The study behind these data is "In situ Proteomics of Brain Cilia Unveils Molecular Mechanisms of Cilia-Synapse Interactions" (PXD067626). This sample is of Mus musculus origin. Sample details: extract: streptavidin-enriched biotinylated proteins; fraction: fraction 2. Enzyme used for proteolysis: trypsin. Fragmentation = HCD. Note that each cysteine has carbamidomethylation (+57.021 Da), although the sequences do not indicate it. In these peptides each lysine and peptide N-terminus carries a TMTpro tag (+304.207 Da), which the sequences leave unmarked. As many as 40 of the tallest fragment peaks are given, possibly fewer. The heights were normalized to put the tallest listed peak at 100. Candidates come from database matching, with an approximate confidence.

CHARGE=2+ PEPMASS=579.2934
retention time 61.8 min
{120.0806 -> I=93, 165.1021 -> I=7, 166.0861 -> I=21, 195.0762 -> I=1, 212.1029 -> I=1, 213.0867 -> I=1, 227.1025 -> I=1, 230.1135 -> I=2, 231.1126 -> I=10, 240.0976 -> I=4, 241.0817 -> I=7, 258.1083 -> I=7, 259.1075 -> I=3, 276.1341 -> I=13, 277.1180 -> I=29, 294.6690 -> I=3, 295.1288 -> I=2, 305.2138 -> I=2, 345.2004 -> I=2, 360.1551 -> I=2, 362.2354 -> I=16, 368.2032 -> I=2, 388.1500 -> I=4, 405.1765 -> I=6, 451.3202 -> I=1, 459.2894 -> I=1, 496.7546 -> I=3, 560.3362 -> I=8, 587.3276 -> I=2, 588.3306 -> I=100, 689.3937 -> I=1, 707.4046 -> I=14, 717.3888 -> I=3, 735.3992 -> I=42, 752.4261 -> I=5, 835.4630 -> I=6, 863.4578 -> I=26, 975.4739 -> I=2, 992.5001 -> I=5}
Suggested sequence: GPEFQEF (confidence 0.99)
Explained intensity: 88%
Cleavages seen: 6 of 6
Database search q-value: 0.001
Source protein: Rap1 GTPase-activating protein 1 (Rap1gap, A2ALS5)
Position in protein: 358-364
Organism: Mus musculus
Cleavage: one end was not made by the enzyme
Order not shown by the fragments: none
Fragment annotation: [(120.0806, "imm(F)"), (166.0861, "y1"), (227.1025, "PE internal"), (230.1135, "QE-28 internal"), (240.0976, "QE-18 internal"), (258.1083, "QE internal"), (276.1341, "FQ internal"), (277.1180, "y2-18"), (295.1288, "y2"), (305.2138, "cleaved tag"), (362.2354, "b1"), (405.1765, "y3-18"), (459.2894, "b2"), (560.3362, "a3"), (588.3306, "b3"), (707.4046, "a4"), (717.3888, "b4-18"), (735.3992, "b4"), (835.4630, "a5"), (863.4578, "b5"), (975.4739, "b6-17"), (992.5001, "b6")]